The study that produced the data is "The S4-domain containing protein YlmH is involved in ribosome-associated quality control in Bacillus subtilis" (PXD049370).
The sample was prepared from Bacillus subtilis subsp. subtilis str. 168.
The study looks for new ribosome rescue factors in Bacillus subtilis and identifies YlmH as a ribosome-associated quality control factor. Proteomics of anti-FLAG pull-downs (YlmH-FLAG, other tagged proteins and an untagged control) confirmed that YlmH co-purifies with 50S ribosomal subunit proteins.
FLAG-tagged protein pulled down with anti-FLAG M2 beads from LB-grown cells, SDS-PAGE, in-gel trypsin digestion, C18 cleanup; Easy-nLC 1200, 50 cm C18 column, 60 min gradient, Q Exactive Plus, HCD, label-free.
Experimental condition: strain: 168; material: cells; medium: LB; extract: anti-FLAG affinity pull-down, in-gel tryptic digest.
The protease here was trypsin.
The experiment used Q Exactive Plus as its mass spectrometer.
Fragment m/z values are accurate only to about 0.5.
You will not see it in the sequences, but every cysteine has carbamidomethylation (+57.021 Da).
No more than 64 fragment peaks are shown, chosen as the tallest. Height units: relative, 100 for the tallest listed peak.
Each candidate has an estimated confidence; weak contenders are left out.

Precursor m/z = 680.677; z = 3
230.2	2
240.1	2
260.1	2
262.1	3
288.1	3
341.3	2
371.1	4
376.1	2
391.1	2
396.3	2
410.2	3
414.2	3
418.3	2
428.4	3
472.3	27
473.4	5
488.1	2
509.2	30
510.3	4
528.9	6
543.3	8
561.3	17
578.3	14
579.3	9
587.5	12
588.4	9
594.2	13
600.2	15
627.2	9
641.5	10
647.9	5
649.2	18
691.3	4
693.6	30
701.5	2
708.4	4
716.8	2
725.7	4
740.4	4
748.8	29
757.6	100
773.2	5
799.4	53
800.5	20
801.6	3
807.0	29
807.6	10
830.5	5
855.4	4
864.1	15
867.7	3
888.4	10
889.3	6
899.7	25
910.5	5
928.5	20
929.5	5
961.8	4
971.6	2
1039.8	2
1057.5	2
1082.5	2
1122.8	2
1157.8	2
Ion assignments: y6 at 740.4 | y12++ at 693.6 | y13++ +Q at 757.6 | y14++ +V at 807.0 | y15++ +N at 864.1 | y16++ +A at 899.7 | y16+++ at 600.2 | b4 at 428.4 | b4-H2O at 410.2 | b5-H2O at 509.2 | b7-H2O at 708.4 | b11++ or y10++ at 594.2
First choice: EIANVQAQM(+15.99)DAIHQSIQK
ID confidence: 90%
Modifications: oxidation on M9; Chemical formula: C85H142N26O30S; Calculated mass: 2039.0106 Da; Intensity explained: 41%; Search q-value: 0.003; Precursor neutral mass: 2039.009 Da; Order not shown by the fragments: E1-I2, A7-I12, H13-K18